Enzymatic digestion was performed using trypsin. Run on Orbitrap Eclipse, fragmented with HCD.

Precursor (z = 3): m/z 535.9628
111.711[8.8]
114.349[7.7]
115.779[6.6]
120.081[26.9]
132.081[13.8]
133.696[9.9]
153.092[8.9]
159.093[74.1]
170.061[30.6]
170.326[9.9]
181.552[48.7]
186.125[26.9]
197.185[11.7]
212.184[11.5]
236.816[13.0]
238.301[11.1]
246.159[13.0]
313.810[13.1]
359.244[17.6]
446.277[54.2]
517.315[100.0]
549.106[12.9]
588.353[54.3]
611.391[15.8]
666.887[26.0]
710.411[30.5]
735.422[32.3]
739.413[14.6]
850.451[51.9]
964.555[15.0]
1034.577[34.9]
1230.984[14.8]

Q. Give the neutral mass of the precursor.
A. (m/z − 1.00728) × 3 = 1604.867 Da.

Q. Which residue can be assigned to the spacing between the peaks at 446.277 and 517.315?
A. The difference is 71.038, which corresponds to alanine (A), residue mass 71.037.

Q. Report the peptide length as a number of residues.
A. The peptide is 15 residues long.

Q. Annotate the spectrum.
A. y2 +AR at 246.159; y3 +L at 359.244; y4 +S at 446.277; y5 +A at 517.315; y6 +A at 588.353; y7 +F at 735.422; y8 +D at 850.451; y10 +AI at 1034.577; y13^2 +IGK at 666.887; y14^2 +S at 710.411; internal GK at 186.125; immonium F at 120.081; immonium W at 159.093

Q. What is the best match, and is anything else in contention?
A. WSIGKAIDFAASLAR
Confidence: firm
Not ruled out: nothing close

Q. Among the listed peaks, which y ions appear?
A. y2, y3, y4, y5, y6, y7, y8, y10, y13 and y14.

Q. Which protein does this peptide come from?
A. AN1-type zinc finger protein 1 (ZFAND1, Q8TCF1), residues 187 to 201.

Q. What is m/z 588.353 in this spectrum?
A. The peak at m/z 588.353 comes from y6, that is, the last 6 residues (AASLAR), charge 1+.

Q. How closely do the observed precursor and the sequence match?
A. The computed m/z is 535.9631; the error is therefore -0.6 ppm.